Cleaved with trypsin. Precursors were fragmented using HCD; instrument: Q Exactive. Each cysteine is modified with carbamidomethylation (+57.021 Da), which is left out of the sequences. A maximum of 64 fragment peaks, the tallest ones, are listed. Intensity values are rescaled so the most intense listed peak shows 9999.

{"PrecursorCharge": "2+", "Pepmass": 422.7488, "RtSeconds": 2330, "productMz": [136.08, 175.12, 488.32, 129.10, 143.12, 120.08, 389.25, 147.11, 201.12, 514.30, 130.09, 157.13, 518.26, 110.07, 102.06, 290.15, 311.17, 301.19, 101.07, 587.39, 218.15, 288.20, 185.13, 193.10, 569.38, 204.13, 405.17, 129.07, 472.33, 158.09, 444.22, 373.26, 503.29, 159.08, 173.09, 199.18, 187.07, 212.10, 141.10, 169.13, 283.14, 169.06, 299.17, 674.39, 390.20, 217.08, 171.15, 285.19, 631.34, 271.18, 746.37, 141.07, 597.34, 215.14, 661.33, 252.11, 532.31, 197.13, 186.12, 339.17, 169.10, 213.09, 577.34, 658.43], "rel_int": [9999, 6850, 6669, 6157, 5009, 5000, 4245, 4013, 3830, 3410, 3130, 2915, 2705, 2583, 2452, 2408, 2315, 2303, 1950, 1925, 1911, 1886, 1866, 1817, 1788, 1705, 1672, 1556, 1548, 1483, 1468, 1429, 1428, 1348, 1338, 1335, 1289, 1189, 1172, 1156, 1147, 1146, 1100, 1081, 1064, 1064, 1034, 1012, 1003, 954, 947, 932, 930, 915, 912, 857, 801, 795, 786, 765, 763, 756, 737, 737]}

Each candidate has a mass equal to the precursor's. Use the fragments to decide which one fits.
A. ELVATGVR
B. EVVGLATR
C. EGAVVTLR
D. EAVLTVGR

Answer: C

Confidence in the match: 99%
Annotated peaks:
  175.12 y1
  288.20 y2
  389.25 y3
  488.32 y4
  587.39 y5
  658.43 y6
  187.07 b2
  158.09 y1-NH3
  271.18 y2-NH3
  569.38 y5-H2O
  285.19 y5-H2O²⁺
  169.06 b2-H2O
  339.17 b4-H2O
  102.06 a1
  159.08 a2